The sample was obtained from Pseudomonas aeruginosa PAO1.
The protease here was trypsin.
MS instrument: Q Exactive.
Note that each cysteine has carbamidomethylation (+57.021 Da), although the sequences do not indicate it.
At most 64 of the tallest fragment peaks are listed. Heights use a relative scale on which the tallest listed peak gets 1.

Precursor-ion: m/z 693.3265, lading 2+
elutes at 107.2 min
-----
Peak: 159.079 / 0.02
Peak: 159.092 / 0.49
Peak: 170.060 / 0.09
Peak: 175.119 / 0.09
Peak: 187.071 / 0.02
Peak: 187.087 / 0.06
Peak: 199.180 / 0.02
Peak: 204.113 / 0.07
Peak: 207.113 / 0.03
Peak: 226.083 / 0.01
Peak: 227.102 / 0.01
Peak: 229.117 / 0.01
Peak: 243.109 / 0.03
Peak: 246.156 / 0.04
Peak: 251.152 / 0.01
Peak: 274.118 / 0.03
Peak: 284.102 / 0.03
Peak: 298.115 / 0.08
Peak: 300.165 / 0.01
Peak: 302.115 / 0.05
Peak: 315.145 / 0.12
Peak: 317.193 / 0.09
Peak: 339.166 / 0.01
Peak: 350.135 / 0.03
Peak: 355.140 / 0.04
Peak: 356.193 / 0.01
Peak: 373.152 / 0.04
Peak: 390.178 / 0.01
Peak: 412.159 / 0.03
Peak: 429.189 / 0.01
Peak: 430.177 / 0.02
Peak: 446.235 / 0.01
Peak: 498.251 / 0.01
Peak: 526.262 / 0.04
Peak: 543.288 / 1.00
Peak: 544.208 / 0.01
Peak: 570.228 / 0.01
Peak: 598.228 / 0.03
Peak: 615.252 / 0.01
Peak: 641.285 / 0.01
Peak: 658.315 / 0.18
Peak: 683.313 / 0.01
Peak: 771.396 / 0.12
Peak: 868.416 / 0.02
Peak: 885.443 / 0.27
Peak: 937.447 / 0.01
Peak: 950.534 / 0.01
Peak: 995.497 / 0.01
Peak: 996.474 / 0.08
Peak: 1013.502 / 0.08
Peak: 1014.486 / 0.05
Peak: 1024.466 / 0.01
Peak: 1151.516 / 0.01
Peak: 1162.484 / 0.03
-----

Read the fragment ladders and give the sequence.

From precursor m/z 693.3265 and charge 2+, the neutral mass comes to 1384.638 Da.

y ions: C-terminus first, starting mass water plus a proton (19.018):
y1 175.119: +156.101 = R
y2 246.156: +71.037 = A
y3 317.193: +71.037 = A
y4 446.235: +129.042 = E
y5 543.288: +97.053 = P
y6 658.315: +115.027 = D
y7 771.396: +113.081 = L/I
y8 885.443: +114.047 = N
y9 1013.502: +128.059 = Q
MH+ exceeds the last y ion by 372.14, corresponding to perhaps W + W

Here is the b series, read from the N-terminus and starting from a proton (1.007):
b? 187.071: +186.064 = possibly W, or A + D, or E + G (order not shown)
b? 373.152: +186.081 = W
b? 615.252: +242.100 = possibly N + Q (order not shown)

What the steps support is [186.064]WQNLDPEAAR; they leave the rest open. L stands for leucine or isoleucine, which have the same mass.

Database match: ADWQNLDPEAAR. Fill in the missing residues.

186.064 Da is AD, whose residues add up to 186.064.
Total: 1384.637 Da calculated, 1384.638 Da from the precursor.

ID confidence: secure, 99%
Assigned peaks: 159.079 = a2, 159.092 = imm W, 175.119 = y1, 187.071 = b2, 227.102 = internal PE, 229.117 = internal LD, 243.109 = internal QN, 246.156 = y2, 274.118 = internal DW-CO, 300.165 = y3-NH3, 302.115 = internal DW, 315.145 = internal WQ, 317.193 = y3, 355.140 = b3-H2O, 356.193 = internal QNL, 373.152 = b3, 429.189 = internal WQN, 446.235 = y4, 498.251 = y9-H2O++, 526.262 = y5-NH3, 543.288 = y5, 598.228 = b5-NH3, 615.252 = b5, 641.285 = y6-NH3, 658.315 = y6, 771.396 = y7, 868.416 = y8-NH3, 885.443 = y8, 995.497 = y9-H2O, 996.474 = y9-NH3, 1013.502 = y9